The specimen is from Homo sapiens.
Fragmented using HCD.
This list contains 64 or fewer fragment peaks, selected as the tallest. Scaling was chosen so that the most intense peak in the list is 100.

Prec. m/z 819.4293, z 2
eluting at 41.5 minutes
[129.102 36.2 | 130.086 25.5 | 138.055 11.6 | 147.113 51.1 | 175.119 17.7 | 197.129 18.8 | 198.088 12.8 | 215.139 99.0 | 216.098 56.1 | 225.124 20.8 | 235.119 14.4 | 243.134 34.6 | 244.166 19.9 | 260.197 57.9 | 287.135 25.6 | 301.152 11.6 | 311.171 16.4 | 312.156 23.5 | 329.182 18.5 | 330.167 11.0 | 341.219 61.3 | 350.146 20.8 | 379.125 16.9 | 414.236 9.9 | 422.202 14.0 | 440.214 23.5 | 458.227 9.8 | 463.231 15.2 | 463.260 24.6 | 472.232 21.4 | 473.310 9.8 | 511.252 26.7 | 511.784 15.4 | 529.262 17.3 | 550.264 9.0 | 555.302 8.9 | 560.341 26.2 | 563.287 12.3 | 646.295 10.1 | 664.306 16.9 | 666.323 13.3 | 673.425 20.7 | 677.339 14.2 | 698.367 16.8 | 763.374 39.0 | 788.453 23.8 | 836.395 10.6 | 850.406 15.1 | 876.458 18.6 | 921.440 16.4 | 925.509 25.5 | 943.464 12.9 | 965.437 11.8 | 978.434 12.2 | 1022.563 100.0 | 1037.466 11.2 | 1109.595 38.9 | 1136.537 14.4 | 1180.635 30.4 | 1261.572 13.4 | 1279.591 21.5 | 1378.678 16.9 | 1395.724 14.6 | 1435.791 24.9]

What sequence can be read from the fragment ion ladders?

The precursor appears at m/z 819.4293 with charge 2+; its neutral mass is 1636.844 Da.

y series read C-terminus first; origin at water plus a proton (19.018):
y1 147.113: +128.095 = K
y2 260.197: +113.084 = L/I
y4 473.310: +213.113 = tentatively G + R, or N + V, order unknown
y5 560.341: +87.031 = S
y6 673.425: +113.084 = L/I
y7 788.453: +115.028 = D
y8 925.509: +137.056 = H
y9 1022.563: +97.054 = P
y10 1109.595: +87.032 = S
y11 1180.635: +71.040 = A
y13 1395.724: +215.089 = tentatively N + T, or Q + S, order unknown
From the final y ion to the whole peptide (MH+): 242.13 = tentatively E + L/I, or K + N, order unknown

Here is the b series, read from the N-terminus and starting from a proton (1.007):
b2 243.134: +242.127 = tentatively E + L/I, or K + N, order unknown
b3 330.167: +87.033 = S
b4 458.227: +128.060 = Q
b5 529.262: +71.035 = A
b(n) 850.406: +321.144 = residues left unassigned
b(n) 965.437: +115.031 = D
b(n) 1279.591: +314.154 = tentatively Q + W, order unknown
MH+ - H2O - last b ion: 340.25 = residues left unassigned

Joining the ladders at b 1279.591 and y 473.310: 114.04 = N
Joining the ladders at b 1279.591 and y 260.197: 99.07 = V

These steps get as far as [242.127 Da]SQASPHDLSNVLK, leaving the gaps open. L is written for L/I.

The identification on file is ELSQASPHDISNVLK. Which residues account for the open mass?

242.127 = EL (calculated 242.127)
The peptide's calculated mass is 1636.842 Da.

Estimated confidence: high
Fragment matches:
147.11: y1
260.20: y2
473.31: y4
560.34: y5
673.43: y6
788.45: y7
925.51: y8
463.26: y8^2
1022.56: y9
511.78: y9^2
1109.60: y10
555.30: y10^2
1180.64: y11
1395.72: y13
698.37: y13^2
243.13: b2
330.17: b3
458.23: b4
529.26: b5
850.41: b8
965.44: b9
1279.59: b12
129.10: y1-H2O
130.09: y1-NH3
225.12: b2-H2O
312.16: b3-H2O
440.21: b4-H2O
511.25: b5-H2O
1261.57: b12-H2O
215.14: a2
198.09: internal-SQ-H2O
216.10: internal-SQ
235.12: internal-PH
287.14: internal-SQA
301.15: internal-SNV
311.17: internal-LSQ-H2O
329.18: internal-LSQ
350.15: internal-PHD
414.24: internal-ISNV
463.23: internal-PHDI
550.26: internal-PHDIS
664.31: internal-PHDISN